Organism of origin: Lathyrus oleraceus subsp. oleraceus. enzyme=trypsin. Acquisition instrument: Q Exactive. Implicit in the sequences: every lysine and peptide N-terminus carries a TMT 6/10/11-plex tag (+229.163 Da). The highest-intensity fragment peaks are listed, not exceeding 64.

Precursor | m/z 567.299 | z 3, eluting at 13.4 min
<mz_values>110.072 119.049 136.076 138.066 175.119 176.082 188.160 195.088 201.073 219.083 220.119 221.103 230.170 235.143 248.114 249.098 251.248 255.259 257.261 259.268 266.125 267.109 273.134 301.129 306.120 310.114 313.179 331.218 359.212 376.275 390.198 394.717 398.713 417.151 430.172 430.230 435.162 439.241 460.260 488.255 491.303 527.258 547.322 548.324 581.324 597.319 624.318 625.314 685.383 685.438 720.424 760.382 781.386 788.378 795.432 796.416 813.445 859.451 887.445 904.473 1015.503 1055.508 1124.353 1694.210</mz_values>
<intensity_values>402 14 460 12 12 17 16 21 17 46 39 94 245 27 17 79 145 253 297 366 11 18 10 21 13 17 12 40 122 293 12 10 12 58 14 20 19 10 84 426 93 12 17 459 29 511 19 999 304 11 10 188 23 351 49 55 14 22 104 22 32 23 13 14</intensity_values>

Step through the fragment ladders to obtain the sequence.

The neutral mass calculated from the precursor m/z 567.299 and charge 3+ is 1698.875 Da.

Reading the y ions from the C-terminus, with water plus a proton (19.018) as the start:
y1 376.275: +357.257 = K(+229.16)
y2 491.303: +115.028 = D
y3 548.324: +57.021 = G
y4 685.383: +137.059 = H
y5 813.445: +128.062 = Q
From the last y ion to the whole peptide (MH+): 886.44 = a stretch of undetermined residues

Take a proton (1.007) as the start and read the b series from the N-terminus:
b1 359.212: +358.205 = E with the terminal +229.16
b2 488.255: +129.043 = E
b3 625.314: +137.059 = H
b4 788.378: +163.064 = Y
b5 887.445: +99.067 = V
b6 1015.503: +128.058 = Q

The peptide EEHYVQHGDK is the match, with a theoretical mass of 1698.873 Da.

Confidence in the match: 99%
Fragment ions: imm. H at 110.072 | imm. Y at 136.076 | internal HG at 195.088 | tag ion at 230.170 | internal EH-H2O at 249.098 | internal QH at 266.125 | internal EH at 267.109 | internal HY-CO at 273.134 | internal HY at 301.129 | internal HGD at 310.114 | a1 at 331.218 | b1 at 359.212 | y1 at 376.275 | y5-NH3^2 at 398.713 | internal EHY at 430.172 | a2 at 460.260 | b2 at 488.255 | y2 at 491.303 | y3 at 548.324 | a3 at 597.319 | b3 at 625.314 | y4 at 685.383 | a4 at 760.382 | b4 at 788.378 | y5-H2O at 795.432 | y5-NH3 at 796.416 | y5 at 813.445 | a5 at 859.451 | b5 at 887.445 | b6 at 1015.503